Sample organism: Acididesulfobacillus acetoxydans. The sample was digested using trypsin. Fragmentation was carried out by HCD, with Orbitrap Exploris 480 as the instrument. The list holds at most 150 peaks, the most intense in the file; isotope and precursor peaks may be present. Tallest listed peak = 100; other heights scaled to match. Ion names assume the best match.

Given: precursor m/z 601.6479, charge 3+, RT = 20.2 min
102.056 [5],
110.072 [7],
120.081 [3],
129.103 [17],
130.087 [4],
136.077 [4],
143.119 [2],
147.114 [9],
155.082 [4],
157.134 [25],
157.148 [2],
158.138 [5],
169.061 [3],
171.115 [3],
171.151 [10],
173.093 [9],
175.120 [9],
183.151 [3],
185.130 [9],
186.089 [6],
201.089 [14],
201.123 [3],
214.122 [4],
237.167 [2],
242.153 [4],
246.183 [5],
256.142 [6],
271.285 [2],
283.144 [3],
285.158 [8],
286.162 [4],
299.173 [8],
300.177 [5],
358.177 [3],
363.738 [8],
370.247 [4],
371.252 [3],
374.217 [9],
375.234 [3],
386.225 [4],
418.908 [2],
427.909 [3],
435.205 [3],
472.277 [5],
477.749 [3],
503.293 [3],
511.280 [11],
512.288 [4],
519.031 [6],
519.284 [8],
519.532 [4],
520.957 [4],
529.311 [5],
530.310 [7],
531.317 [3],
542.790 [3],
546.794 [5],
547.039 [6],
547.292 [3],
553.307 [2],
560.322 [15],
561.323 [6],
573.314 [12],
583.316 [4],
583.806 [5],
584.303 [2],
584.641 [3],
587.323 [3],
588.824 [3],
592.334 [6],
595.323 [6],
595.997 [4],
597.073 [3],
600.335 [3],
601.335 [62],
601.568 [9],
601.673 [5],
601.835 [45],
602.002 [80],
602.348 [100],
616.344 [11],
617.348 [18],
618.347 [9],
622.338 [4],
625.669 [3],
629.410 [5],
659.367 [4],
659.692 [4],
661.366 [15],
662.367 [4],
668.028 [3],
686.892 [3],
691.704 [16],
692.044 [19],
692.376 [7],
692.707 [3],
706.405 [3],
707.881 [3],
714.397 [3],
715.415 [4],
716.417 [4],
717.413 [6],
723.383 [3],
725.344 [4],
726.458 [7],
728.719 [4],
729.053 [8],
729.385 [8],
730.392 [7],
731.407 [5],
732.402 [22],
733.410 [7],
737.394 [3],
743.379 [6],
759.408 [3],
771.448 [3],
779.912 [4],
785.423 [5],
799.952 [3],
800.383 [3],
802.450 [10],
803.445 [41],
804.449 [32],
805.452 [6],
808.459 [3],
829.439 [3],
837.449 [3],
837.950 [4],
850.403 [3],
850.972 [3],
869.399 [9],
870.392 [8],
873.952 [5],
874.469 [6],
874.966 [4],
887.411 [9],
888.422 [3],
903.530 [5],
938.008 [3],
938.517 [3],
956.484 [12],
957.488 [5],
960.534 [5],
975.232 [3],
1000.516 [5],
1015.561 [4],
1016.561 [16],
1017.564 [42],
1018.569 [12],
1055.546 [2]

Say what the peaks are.
y1 175.120
y3 375.234
y4 503.293
y5 560.322
y6 661.366
y7 732.402
y8 803.445
y12 2+ 587.323
b8 800.383
b9 887.411
y7-H2O 714.397
y8-H2O 785.423
y13-NH3 2+ 622.338
y15-NH3 2+ 707.881
b7-H2O 725.344
b9-H2O 869.399
b9-H2O 2+ 435.205
internal-ATGQ 358.177
immonium H 110.072
immonium Y 136.077
y5 isotope 561.323
y6 isotope 662.367
y7 isotope 733.410
y8 isotope 804.449
y8 2nd isotope 805.452
b9 isotope 888.422

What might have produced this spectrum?
AYHGNSLGSLAATGQSIR (99%)
Likely co-fragmented peptide: AIGGVSVSGPSIR (2+, m/z 600.34): b2 185.130, b3 242.153, b4 299.173, y5 529.311, y6 616.344, y7 715.415, y8 802.450, y11 1015.561